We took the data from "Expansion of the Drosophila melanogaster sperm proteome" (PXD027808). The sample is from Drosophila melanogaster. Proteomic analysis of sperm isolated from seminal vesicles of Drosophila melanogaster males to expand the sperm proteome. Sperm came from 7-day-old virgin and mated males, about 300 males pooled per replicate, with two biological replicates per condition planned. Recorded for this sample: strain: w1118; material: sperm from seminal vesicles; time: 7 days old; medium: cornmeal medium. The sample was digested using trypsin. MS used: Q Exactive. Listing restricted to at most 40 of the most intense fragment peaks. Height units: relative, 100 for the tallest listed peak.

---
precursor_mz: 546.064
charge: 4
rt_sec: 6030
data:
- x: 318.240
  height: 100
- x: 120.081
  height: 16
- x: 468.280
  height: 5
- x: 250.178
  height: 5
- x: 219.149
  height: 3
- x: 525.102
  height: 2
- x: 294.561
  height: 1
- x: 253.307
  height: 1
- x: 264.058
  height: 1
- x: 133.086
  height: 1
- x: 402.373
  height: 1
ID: KEPIPVFVFDVIVTHLEAK - 60%
Measured neutral mass: 2180.227 Da
Peaks accounted for: 120.081 is F immonium, 468.280 is b4